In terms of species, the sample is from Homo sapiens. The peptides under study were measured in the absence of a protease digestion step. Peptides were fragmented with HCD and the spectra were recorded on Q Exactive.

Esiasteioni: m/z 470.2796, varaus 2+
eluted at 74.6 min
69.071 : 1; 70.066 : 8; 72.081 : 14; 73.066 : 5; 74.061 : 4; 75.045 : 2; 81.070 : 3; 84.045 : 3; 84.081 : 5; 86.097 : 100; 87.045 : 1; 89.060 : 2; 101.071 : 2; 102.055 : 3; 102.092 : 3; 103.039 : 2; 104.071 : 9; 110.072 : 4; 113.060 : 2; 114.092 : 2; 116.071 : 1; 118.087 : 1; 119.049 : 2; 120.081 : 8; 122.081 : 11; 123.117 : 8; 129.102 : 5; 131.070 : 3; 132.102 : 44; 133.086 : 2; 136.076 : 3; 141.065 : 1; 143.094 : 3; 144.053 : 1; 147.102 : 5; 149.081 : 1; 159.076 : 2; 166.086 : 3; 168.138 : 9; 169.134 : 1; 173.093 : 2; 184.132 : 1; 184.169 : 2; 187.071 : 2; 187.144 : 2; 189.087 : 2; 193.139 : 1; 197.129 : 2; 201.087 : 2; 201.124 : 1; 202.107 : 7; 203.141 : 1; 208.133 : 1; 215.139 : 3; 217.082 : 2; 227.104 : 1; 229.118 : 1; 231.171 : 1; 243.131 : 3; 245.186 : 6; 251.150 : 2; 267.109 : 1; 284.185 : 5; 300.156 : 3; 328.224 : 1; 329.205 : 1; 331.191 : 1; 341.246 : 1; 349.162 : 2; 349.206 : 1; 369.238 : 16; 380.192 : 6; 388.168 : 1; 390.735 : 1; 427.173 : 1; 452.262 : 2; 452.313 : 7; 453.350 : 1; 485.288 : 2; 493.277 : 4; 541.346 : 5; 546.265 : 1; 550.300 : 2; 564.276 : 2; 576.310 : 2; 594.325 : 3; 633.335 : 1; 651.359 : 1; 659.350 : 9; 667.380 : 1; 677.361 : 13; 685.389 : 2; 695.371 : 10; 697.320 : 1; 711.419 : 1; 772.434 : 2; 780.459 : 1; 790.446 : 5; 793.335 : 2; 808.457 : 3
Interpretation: IEHLTTLL - 0.99
Modified residues: none
Chemical formula: C43H74N10O13
Theoretical neutral mass: 938.5437 Da
Backbone bonds with an ion: 6 of 7
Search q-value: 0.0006
Species: Homo sapiens
Precursor neutral mass: 938.545 Da
Order not fixed by the main ion series: I1-E2
Fragment ions: 74.06 -> imm T, 84.05 -> imm E-H2O, 86.10 -> imm L/I, 102.06 -> imm E, 110.07 -> imm H, 114.09 -> y1-H2O, 132.10 -> y1, 215.14 -> a2, 243.13 -> b2, 245.19 -> y2, 251.15 -> HL internal, 267.11 -> EH internal, 328.22 -> y3-H2O, 380.19 -> b3, 493.28 -> b4, 576.31 -> b5-H2O, 594.33 -> b5, 667.38 -> a6, 677.36 -> b6-H2O, 695.37 -> b6, 780.46 -> a7, 790.45 -> b7-H2O, 808.46 -> b7